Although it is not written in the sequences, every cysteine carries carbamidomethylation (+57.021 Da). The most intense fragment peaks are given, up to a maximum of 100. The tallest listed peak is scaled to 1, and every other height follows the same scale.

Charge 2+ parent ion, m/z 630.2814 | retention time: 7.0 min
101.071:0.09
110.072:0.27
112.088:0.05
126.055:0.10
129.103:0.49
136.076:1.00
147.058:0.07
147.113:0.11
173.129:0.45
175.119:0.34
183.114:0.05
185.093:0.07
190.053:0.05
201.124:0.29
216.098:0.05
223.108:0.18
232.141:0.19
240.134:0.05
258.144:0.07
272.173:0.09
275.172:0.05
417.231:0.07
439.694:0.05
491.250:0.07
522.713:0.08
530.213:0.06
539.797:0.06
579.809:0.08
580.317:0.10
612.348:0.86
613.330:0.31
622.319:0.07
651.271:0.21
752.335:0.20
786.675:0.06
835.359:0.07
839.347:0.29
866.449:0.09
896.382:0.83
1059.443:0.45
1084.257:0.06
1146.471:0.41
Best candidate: ISYGSTCSEQK (almost certain)
Elemental formula: C51H82N14O21S
Calculated monoisotopic mass: 1258.5500 Da
Error: -1.4 ppm
Intensity explained: 60%
Cleavages seen: 9 of 10
Observed mass: 1258.548 Da
Residues whose order the peaks leave open: S8-E9
Fragment matches: 147.113 y1; 275.172 y2; 491.250 y4; 651.271 y5; 752.335 y6; 839.347 y7; 896.382 y8; 1059.443 y9; 1146.471 y10; 201.124 b2; 129.103 y1-H2O; 258.144 y2-NH3; 439.694 y8-H2O^2; 183.114 b2-H2O; 173.129 a2; 101.071 Q immonium; 136.076 Y immonium

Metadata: Material from Homo sapiens was analysed. Experimental condition: material: ejaculated spermatozoa. Cleaved with trypsin. Peptide fragmentation: HCD.